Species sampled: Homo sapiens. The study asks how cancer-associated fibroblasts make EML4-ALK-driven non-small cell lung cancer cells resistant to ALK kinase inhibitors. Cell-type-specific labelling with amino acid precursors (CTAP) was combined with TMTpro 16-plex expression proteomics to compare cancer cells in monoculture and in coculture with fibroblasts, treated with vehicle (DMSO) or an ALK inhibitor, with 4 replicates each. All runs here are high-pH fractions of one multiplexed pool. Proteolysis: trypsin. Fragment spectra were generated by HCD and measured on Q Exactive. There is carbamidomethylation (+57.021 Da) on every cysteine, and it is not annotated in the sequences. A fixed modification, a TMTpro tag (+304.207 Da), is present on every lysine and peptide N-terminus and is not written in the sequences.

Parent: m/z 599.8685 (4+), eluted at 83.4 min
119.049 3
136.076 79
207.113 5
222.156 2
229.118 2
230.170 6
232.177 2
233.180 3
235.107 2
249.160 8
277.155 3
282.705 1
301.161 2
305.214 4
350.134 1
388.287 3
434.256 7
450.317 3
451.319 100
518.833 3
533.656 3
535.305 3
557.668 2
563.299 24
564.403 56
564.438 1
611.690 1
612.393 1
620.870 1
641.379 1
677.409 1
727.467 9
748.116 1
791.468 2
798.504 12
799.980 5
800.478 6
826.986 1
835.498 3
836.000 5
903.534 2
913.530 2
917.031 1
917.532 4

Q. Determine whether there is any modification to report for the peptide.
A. No modifications to list.

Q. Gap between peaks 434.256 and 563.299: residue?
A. The peaks are 129.043 apart, matching glutamate (E) with residue mass 129.043.

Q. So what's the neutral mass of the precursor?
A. 2395.445 Da, which is the difference m/z − 1.00728 multiplied by 4.

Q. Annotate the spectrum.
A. y1 +K (451.319) | y2 +L (564.403) | y2^2 (282.705) | y3 +Y (727.467) | y4 +A (798.504) | y5 +D (913.530) | b1 +E (434.256) | b2 +E (563.299) | b11^2 (799.980) | b11^3 (533.656) | b12^2 +A (835.498) | b13^2 +Y (917.031) | b13^3 (611.690) | b8-NH3^2 (620.870) | b9-NH3^2 (677.409) | b11-NH3^2 (791.468) | b12-NH3^2 (826.986) | a2 (535.305) | int AY-CO (207.113) | int EV (229.118) | int AY (235.107) | int YL-CO (249.160) | int YL (277.155) | int DAY (350.134) | Y immonium (136.076) | intact tag (305.214) | b11^2 13C (800.478) | b12^2 13C (836.000)

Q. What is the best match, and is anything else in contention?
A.
* EEVRRILGLLDAYLK, probability 99%

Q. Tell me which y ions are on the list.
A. y1, y2, y3, y4 and y5.

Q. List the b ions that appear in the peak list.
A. b1, b2, b11, b12 and b13.